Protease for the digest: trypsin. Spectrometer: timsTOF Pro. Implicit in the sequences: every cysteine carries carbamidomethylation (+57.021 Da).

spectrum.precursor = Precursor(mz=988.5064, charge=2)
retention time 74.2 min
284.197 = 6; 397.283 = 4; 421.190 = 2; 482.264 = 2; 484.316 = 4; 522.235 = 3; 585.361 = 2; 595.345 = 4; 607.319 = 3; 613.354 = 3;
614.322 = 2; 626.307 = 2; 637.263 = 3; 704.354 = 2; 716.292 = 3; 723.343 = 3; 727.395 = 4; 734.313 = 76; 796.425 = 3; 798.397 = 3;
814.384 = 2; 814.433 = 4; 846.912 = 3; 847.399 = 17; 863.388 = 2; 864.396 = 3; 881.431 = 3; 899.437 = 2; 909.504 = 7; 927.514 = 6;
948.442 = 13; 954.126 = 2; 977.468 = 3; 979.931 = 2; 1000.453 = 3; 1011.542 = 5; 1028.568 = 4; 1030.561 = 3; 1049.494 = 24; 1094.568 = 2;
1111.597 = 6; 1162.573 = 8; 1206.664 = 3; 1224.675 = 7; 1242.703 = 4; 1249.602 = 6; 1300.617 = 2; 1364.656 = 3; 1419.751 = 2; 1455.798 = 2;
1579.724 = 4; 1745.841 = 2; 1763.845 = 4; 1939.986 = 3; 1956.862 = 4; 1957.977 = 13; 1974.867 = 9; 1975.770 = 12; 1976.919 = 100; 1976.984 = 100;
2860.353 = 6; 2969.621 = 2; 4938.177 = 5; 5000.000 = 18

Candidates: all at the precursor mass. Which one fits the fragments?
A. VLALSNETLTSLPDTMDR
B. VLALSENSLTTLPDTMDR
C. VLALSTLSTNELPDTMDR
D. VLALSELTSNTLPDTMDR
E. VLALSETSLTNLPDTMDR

B = VLALSENSLTTLPDTMDR.

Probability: 99%
Identified fragments: b3 (284.197); b4 (397.283); y3 (421.190); b5 (484.316); y4 (522.235); a6 (585.361); b6-H2O (595.345); b6 (613.354); y5 (637.263); y6-H2O (716.292); b7 (727.395); y6 (734.313); b8-H2O (796.425); b8 (814.433); y15++ (846.912); y7 (847.399); b9-H2O (909.504); b9 (927.514); y8 (948.442); b10-NH3 (1011.542); b10 (1028.568); y9 (1049.494); b11-H2O (1111.597); y10 (1162.573); b12-H2O (1224.675); b12 (1242.703); y11 (1249.602); y14 (1579.724); y16-H2O (1745.841); y16 (1763.845)